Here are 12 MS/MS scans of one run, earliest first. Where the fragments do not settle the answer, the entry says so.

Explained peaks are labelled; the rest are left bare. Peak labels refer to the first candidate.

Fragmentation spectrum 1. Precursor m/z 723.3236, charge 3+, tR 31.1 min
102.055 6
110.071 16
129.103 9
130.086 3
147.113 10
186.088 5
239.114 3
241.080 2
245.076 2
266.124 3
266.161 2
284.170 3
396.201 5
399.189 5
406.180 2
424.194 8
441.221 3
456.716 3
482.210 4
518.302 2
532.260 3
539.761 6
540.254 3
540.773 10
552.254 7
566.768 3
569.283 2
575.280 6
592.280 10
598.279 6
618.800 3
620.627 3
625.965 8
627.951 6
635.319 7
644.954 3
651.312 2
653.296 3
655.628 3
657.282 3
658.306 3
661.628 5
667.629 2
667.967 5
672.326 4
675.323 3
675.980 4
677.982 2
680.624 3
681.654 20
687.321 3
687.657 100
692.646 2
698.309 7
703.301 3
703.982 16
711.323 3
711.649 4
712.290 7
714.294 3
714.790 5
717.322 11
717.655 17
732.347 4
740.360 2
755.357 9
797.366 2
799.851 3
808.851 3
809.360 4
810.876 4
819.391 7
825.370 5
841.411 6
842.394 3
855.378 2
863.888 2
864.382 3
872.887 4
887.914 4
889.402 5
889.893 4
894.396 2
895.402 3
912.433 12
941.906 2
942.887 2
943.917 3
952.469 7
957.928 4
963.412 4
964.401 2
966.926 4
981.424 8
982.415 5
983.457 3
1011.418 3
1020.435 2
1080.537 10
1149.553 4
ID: no reliable match

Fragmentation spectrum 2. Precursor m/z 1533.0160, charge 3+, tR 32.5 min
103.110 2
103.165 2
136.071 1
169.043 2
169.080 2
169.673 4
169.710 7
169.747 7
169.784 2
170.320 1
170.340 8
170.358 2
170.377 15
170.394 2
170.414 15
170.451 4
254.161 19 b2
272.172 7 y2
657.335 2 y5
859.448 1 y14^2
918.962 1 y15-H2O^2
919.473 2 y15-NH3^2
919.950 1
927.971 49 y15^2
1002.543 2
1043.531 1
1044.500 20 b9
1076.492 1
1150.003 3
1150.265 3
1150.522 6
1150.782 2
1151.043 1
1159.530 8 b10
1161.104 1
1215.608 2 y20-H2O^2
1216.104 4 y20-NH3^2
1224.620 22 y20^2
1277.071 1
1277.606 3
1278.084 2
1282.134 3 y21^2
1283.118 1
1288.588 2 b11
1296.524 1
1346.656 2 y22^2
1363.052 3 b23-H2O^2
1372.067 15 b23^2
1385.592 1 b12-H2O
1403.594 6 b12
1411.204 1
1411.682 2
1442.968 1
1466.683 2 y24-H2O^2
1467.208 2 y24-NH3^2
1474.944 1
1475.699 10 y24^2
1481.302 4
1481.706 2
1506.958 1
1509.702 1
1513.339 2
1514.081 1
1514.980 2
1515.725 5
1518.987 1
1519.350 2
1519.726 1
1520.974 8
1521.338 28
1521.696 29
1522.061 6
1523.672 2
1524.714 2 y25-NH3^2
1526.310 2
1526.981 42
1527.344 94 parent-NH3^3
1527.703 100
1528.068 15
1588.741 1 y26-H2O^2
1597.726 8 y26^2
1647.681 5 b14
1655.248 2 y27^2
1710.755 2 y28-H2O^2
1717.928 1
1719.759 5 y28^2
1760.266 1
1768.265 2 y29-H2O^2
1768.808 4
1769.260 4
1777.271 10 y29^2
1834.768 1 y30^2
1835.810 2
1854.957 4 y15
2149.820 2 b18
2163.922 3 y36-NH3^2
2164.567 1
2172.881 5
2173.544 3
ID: RPSHGKHEDDEDEDEEEDQPRPDHPPQRP(ox)SRPEQQEPR
Certainty: doubtful
Runners-up: RPSHGKHEDDEDEDEEEDQPRPDHPPQRPSRP(ox)EQQEPR [doubtful]; RPSHGKHEDDEDEDEEEDQPRPDHP(ox)PQRPSRPEQQEPR [doubtful]; RPSHGKHEDDEDEDEEEDQPRPDHPP(ox)QRPSRPEQQEPR [doubtful]
Localization is not certain.

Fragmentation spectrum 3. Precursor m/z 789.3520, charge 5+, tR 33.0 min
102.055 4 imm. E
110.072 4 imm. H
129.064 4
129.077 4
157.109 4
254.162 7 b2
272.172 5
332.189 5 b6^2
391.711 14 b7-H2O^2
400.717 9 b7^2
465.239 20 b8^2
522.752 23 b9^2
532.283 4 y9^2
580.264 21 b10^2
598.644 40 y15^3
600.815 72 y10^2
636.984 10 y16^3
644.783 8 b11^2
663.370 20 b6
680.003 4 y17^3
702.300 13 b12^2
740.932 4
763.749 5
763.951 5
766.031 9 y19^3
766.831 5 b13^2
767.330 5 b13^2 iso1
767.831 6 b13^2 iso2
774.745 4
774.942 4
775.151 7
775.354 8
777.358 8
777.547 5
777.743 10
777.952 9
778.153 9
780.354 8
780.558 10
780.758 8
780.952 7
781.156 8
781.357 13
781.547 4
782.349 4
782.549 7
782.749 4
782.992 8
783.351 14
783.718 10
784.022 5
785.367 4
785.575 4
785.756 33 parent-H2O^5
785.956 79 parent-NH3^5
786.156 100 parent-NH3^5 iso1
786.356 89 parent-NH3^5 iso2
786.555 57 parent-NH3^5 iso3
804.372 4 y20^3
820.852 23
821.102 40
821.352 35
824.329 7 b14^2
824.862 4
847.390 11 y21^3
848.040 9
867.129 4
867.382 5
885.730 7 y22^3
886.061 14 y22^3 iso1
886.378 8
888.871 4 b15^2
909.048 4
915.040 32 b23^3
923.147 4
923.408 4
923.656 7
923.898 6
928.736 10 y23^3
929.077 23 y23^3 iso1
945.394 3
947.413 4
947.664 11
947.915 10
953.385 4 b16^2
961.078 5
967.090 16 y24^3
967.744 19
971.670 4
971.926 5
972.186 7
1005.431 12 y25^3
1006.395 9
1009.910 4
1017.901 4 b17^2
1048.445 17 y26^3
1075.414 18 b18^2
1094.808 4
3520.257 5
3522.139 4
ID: RPSHGKHEDDEDEDEEEDQPRPDHPPQRPSRPE
Certainty: confident

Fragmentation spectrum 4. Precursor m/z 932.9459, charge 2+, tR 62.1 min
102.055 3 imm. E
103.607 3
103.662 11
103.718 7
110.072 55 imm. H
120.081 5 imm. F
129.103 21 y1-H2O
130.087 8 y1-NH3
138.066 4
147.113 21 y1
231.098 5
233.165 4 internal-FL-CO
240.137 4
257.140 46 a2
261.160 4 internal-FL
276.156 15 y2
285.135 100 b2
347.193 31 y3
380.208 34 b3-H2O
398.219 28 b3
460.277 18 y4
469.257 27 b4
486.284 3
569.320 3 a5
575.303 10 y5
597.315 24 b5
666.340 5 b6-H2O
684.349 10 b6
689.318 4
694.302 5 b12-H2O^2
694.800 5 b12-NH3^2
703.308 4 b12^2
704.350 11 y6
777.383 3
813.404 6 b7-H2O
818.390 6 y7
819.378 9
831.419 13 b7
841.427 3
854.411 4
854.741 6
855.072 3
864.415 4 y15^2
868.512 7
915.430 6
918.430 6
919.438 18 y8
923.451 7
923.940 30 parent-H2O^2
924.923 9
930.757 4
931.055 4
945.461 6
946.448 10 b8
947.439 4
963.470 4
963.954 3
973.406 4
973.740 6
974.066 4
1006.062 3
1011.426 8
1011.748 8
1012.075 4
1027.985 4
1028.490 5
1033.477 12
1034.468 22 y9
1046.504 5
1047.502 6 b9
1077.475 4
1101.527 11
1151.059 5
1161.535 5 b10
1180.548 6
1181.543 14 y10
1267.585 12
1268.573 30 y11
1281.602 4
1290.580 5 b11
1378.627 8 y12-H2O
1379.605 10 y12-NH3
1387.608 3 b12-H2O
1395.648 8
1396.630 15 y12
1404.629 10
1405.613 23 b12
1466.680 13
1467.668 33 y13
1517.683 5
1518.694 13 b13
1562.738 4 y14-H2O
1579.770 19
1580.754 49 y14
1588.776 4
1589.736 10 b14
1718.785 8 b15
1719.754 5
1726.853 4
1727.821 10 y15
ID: HFLAQSFN(deam)TNEDIAEK
Certainty: leaning
Runners-up: HFLAQSFNTN(deam)EDIAEK [doubtful]
Localization is not certain.

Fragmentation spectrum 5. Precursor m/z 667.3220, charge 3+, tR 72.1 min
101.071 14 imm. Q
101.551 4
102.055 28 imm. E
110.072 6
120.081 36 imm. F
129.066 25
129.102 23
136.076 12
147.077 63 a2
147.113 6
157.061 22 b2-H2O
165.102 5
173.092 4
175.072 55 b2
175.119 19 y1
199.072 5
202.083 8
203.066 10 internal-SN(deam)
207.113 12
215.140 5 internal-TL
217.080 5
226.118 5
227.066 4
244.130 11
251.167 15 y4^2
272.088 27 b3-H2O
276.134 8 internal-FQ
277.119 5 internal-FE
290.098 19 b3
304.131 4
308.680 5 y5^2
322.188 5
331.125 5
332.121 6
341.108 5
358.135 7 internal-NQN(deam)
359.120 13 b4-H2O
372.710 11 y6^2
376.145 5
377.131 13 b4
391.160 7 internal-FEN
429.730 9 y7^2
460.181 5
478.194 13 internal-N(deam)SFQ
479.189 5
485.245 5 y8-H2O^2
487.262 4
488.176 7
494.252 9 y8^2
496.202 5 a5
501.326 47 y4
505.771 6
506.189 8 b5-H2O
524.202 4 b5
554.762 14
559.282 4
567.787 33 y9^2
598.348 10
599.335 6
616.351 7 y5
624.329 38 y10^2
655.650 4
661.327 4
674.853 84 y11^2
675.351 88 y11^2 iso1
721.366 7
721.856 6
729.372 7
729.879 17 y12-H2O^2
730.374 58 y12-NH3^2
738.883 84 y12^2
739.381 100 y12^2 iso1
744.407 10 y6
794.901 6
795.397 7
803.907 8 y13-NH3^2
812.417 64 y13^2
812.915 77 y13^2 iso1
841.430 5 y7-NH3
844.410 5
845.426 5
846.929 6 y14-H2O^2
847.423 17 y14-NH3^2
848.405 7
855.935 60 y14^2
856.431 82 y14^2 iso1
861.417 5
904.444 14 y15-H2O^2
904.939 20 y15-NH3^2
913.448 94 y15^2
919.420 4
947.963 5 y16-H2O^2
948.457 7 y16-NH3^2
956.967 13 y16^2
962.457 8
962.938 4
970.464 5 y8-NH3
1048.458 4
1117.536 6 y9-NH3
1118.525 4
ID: SSN(deam)SFQTLFENQN(deam)GRIR
Certainty: confident

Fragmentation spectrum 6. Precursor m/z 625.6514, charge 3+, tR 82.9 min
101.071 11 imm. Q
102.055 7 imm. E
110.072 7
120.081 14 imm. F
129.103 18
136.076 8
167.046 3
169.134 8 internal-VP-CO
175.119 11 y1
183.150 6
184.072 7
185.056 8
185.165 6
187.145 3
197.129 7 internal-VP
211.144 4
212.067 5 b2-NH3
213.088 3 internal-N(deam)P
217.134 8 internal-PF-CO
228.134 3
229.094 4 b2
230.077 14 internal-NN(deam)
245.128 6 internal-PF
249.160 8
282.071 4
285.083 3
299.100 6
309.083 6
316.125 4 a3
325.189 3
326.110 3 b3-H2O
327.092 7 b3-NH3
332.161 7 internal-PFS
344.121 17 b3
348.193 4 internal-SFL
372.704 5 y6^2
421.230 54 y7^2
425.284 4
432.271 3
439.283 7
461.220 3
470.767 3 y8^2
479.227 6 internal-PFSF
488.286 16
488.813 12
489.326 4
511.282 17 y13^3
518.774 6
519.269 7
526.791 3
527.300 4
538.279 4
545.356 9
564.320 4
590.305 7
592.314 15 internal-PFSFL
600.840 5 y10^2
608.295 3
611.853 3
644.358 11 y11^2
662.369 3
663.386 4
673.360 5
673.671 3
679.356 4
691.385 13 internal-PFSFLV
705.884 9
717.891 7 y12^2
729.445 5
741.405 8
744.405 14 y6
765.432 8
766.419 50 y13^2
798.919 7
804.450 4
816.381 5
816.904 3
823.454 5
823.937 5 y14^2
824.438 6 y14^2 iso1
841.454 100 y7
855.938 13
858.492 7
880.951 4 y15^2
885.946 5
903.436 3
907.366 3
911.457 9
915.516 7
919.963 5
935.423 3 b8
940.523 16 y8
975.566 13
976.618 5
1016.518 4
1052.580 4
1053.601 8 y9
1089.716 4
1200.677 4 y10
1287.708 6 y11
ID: NNN(deam)PFSFLVPPKESQR
Certainty: leaning
Runners-up: NN(deam)NPFSFLVPPKESQR [doubtful]
Localization is not certain.

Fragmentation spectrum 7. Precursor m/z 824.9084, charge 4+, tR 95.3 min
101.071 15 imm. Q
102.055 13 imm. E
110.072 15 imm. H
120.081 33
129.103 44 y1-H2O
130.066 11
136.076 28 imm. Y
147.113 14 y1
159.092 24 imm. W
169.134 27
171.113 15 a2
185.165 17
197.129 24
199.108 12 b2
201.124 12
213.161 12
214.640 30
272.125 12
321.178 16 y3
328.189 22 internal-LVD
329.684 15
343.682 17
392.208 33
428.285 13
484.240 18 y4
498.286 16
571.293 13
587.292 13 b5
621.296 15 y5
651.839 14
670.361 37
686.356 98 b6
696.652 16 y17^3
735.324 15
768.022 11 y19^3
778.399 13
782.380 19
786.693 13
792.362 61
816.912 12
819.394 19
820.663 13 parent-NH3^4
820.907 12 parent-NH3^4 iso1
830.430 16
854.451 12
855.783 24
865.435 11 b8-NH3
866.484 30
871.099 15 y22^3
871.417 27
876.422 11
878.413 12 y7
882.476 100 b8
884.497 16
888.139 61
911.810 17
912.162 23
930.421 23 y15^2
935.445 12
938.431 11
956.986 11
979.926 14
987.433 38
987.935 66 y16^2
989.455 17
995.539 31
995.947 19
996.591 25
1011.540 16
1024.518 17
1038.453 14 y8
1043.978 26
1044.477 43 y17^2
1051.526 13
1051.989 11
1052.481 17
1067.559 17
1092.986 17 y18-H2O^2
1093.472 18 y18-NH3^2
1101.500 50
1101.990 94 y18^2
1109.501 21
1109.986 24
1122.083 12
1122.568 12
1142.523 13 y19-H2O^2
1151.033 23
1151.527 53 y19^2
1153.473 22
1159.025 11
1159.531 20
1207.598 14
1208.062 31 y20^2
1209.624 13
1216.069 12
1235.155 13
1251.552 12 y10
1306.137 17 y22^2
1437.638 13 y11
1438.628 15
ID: TPLM(ox)QVPVLVDLN(deam)GN(deam)HLWVNC(cam)EQHYSSK
Certainty: tentative
Runners-up: TPLM(ox)QVPVLVDLN(deam)GNHLWVN(deam)C(cam)EQHYSSK [doubtful]
Localization is not certain.

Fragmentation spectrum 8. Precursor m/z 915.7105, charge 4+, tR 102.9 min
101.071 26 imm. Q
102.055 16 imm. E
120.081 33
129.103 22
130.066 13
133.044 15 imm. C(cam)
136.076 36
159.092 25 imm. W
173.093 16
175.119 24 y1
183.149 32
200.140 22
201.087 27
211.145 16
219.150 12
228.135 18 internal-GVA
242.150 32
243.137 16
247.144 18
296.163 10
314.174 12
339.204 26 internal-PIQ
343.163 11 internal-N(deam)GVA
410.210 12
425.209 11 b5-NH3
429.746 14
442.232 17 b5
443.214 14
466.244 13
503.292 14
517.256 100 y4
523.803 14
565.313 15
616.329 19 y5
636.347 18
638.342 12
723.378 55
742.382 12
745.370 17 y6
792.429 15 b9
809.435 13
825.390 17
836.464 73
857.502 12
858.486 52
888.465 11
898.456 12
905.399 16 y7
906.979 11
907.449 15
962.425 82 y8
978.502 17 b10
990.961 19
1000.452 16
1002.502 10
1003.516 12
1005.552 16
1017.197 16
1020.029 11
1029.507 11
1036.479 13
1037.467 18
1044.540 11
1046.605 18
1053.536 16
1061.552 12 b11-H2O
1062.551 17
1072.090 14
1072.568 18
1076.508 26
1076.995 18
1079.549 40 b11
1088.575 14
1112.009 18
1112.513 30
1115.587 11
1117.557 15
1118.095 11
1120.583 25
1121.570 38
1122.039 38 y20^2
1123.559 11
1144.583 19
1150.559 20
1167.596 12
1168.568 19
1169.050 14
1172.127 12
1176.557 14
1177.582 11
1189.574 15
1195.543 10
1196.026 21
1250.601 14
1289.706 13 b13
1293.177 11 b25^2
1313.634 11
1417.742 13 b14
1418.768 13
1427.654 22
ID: VN(deam)GVAPGPVWTPIQPASKPAEMIQN(deam)LGC(cam)EVPMNR
Certainty: tentative
Runners-up: VN(deam)GVAPGPVWTPIQPASKPAEMIQ(deam)NLGC(cam)EVPMNR [tentative]
Localization is not certain.

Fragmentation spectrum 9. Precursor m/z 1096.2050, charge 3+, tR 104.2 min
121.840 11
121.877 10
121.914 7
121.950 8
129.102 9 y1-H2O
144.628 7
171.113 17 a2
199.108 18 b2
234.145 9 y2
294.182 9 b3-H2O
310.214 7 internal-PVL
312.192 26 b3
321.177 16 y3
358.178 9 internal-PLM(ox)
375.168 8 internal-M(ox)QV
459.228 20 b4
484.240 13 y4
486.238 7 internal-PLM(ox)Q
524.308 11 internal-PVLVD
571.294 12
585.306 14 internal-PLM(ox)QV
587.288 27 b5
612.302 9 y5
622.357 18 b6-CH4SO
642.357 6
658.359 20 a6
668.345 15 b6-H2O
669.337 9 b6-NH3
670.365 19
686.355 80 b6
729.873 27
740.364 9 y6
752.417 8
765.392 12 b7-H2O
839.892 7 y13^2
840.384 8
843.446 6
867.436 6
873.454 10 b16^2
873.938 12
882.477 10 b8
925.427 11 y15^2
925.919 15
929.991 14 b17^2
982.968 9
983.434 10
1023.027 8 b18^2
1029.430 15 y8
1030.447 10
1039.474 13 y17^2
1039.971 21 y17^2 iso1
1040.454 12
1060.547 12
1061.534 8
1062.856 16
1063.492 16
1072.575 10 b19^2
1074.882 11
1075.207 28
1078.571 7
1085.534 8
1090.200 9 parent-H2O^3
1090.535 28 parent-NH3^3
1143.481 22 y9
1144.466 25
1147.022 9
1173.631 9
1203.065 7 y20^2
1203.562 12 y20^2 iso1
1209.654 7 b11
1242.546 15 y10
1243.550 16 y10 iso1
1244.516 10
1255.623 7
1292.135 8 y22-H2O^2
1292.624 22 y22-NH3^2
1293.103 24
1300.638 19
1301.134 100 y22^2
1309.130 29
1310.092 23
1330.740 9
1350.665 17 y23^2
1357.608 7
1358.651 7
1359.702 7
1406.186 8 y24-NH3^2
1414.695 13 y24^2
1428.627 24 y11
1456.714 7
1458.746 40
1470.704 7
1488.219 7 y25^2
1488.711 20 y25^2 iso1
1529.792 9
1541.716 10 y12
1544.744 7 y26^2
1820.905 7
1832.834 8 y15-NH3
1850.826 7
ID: TPLM(ox)QVPVLVDLN(deam)GNHLWVNC(cam)EQQYSSK
Certainty: tentative
Runners-up: TPLM(ox)QVPVLVDLNGN(deam)HLWVNC(cam)EQQYSSK [tentative]
Localization is not certain.

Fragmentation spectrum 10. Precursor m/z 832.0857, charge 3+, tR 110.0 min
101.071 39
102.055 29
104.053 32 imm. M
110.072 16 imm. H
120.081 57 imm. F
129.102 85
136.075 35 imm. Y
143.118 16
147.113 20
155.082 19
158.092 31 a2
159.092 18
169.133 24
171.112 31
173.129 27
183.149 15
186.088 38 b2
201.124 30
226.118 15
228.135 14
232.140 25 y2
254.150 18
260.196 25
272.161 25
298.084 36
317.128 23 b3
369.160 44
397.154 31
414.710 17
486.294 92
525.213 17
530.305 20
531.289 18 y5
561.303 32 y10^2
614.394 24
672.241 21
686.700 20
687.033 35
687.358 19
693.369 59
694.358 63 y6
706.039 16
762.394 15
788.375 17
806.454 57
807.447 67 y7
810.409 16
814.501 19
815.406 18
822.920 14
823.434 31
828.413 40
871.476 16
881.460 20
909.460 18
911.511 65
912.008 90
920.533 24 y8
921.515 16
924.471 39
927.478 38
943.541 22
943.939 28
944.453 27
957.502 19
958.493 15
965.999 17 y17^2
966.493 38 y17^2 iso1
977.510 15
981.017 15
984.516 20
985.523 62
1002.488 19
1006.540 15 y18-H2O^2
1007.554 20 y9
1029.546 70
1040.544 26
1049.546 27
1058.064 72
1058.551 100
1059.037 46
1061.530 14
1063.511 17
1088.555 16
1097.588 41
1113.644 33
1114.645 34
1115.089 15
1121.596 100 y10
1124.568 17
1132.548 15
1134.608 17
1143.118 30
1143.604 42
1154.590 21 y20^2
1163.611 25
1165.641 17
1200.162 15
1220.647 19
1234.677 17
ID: NAMFVPHYNLNANSIIYALN(deam)GR selected as M+1
Certainty: fairly confident

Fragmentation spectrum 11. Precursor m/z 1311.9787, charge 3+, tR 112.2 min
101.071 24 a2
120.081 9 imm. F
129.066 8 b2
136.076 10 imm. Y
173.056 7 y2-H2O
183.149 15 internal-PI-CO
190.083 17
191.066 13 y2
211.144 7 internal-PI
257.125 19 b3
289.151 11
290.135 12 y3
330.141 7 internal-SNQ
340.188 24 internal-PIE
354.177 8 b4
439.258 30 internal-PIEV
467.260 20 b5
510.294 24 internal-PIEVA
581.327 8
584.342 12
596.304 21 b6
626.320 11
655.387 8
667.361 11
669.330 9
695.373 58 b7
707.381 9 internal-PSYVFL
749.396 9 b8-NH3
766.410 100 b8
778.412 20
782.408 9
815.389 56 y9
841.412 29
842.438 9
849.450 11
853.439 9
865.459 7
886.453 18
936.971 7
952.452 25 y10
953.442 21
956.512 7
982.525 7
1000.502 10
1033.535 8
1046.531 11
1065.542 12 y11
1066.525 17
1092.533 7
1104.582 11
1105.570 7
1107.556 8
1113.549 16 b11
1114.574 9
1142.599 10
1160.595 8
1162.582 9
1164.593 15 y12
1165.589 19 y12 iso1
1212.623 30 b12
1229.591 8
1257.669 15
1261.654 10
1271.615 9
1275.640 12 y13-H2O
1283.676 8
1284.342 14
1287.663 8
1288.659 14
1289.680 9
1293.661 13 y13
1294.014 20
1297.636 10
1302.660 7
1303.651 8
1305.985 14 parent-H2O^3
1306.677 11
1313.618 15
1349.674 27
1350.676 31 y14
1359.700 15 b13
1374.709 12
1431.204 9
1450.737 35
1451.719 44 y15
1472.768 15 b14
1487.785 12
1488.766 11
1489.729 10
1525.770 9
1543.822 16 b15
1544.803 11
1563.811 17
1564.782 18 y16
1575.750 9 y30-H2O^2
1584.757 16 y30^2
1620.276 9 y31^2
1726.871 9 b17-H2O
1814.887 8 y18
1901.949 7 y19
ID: AGQPIEVAPSYVFLASNQC(cam)SSYITGQ(deam)VLHPNGGTVVN(deam)G
Certainty: doubtful
Runners-up: AGQPIEVAPSYVFLASNQC(cam)SSYITGQ(deam)VLHPN(deam)GGTVVNG [doubtful]; AGQPIEVAPSYVFLASNQC(cam)SSYITGQVLHPN(deam)GGTVVNG selected as M+1 [doubtful]; AGQPIEVAPSYVFLASN(deam)QC(cam)SSYITGQVLHPNGGTVVN(deam)G [doubtful]

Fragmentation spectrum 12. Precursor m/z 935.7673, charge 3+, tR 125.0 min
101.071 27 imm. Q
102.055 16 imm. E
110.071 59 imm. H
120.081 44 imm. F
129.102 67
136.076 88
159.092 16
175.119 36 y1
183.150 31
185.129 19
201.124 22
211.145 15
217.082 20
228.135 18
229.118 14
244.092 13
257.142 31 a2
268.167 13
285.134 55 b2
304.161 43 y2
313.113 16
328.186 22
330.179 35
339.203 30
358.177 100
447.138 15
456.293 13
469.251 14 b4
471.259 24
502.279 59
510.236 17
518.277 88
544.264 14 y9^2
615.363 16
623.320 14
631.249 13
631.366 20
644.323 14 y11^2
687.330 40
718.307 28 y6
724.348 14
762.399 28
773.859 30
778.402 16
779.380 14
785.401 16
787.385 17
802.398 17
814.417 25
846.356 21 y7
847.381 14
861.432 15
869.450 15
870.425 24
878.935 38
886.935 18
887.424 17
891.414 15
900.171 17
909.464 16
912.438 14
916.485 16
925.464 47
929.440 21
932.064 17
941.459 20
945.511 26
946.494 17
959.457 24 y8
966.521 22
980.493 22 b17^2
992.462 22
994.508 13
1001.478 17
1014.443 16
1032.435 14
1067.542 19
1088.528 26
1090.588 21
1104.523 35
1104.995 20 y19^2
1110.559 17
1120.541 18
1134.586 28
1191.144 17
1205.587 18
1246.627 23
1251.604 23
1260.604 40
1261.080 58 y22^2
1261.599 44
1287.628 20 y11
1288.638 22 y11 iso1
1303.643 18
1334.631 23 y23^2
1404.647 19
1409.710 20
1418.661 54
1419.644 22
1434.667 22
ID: HFLAQSFNTN(deam)EDIAEKLQSPDDER
Certainty: tentative
Runners-up: HFLAQSFN(deam)TNEDIAEKLQSPDDER [doubtful]
Localization is not certain.

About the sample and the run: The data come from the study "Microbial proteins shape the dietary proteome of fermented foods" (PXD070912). Sample conditions: material: tempeh; extract: SDS lysate, S-Trap tryptic peptides. Protease: trypsin. Fragment spectra were generated by HCD and measured on Orbitrap Exploris 480.